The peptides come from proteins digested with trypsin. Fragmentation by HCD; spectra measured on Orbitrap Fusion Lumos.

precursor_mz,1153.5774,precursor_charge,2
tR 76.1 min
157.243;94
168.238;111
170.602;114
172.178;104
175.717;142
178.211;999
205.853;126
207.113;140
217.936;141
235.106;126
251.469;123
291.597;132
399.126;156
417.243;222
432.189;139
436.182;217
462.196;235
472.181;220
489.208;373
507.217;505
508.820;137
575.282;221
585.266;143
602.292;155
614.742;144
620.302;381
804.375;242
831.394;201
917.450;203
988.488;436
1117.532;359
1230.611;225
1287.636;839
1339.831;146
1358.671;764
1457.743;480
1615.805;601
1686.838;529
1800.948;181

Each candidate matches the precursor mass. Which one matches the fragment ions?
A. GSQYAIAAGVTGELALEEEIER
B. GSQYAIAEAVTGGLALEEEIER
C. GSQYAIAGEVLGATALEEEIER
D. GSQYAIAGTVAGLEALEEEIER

Answer: D

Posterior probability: 99%
Explained peaks:
417.243,y(3)
804.375,y(6)
917.450,y(7)
988.488,y(8)
1117.532,y(9)
1230.611,y(10)
1287.636,y(11)
1358.671,y(12)
1457.743,y(13)
1615.805,y(15)
1686.838,y(16)
436.182,b(4)
507.217,b(5)
620.302,b(6)
489.208,b(5)-H2O
602.292,b(6)-H2O
831.394,b(9)-H2O
207.113,int YA-CO
235.106,int YA